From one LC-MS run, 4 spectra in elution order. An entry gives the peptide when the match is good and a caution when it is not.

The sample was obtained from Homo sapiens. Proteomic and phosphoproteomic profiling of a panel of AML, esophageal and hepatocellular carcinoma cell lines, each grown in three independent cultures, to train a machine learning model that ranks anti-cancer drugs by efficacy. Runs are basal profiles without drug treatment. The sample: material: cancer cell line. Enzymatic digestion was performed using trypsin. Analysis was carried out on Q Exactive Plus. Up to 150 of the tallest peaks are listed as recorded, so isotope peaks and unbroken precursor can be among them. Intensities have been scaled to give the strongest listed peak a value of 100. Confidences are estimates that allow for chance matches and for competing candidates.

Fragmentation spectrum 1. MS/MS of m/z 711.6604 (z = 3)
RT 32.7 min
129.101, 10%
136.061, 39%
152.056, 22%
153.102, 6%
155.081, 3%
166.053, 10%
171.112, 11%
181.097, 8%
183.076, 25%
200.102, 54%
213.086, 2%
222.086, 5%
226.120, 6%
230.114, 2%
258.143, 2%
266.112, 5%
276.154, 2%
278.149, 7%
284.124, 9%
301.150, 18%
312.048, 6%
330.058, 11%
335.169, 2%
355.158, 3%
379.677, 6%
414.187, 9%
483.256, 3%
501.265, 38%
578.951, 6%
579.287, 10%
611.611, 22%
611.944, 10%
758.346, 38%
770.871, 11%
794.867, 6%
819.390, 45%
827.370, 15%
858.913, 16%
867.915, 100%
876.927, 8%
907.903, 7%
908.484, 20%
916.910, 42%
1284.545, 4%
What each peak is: {"276.154": "y2", "501.265": "y4", "758.346": "y6", "379.677": "y6^2", "916.910": "y17^2", "611.611": "y17^3", "200.102": "b2", "301.150": "b3", "129.101": "y1-H2O", "258.143": "y2-H2O", "483.256": "y4-H2O", "827.370": "y7-H3PO4", "414.187": "y7-H3PO4^2", "770.871": "y15-H3PO4^2", "907.903": "y17-H2O^2", "183.076": "b2-NH3", "284.124": "b3-NH3", "155.081": "int(PG)", "226.120": "int(PQ)", "230.114": "int(QT)", "355.158": "int(PQE)", "611.944": "y17^3 isotope"}
Candidate: AQTPPGPSLSGSKS(ph)PC(cam)PQEK
Reliability: 0.85
Alternatives: none close

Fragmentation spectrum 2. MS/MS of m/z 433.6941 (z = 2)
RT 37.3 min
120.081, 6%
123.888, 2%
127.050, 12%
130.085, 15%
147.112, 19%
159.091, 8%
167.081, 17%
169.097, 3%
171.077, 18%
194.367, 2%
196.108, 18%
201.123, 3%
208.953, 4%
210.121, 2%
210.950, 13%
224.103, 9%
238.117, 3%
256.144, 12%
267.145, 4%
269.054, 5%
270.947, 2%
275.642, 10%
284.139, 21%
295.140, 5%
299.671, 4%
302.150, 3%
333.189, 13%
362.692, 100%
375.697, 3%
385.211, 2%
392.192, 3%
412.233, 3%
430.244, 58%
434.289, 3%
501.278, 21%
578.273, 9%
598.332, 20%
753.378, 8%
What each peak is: {"147.112": "y1", "333.189": "y2", "430.244": "y3", "501.278": "y4", "598.332": "y5", "299.671": "y5^2", "269.054": "b2", "130.085": "y1-NH3", "412.233": "y3-H2O", "171.077": "b2-H3PO4", "159.091": "imm. W"}
Candidate: TS(ph)PAPWK
Reliability: 0.75
Alternatives: T(ph)SPAPWK (prob. 0.25)
Positional isomers that this scan does not fully resolve.

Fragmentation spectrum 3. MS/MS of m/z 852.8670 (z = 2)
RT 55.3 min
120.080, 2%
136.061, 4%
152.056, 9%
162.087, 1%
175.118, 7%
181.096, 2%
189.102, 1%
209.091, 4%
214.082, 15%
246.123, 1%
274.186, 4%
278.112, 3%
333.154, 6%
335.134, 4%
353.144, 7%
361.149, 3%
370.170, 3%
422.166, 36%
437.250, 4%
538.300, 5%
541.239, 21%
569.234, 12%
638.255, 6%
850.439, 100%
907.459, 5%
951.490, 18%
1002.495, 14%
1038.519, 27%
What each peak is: {"175.118": "y1", "274.186": "y2", "437.250": "y3", "538.300": "y4", "850.439": "y8", "951.490": "y9", "1038.519": "y10", "209.091": "b2", "353.144": "b4", "278.112": "b3-H2O", "335.134": "b4-H2O", "422.166": "b5-H3PO4", "569.234": "b6-H3PO4", "181.096": "a2", "120.080": "imm. F"}
Candidate: (pyro)-QPSGS(ph)FSTPGSATYVR
Reliability: 0.60
Alternatives: (pyro)-QPS(ph)GSFSTPGSATYVR (prob. 0.40)
Positional isomers that this scan does not fully resolve.

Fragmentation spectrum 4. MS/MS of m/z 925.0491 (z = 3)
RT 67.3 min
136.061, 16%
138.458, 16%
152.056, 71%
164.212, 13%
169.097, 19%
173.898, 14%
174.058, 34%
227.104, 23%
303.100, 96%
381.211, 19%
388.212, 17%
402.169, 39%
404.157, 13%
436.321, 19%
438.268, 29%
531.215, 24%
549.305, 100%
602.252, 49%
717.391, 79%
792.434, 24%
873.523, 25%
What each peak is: {"381.211": "y3", "549.305": "y5", "717.391": "y7", "174.058": "b1", "303.100": "b2", "402.169": "b3", "531.215": "b4", "602.252": "b5", "169.097": "int(PA)"}
Candidate: (ac)-MEVEAVC(cam)GGAGEVEAQDS(ph)DPAPAFSK
Reliability: 0.90
Alternatives: none close
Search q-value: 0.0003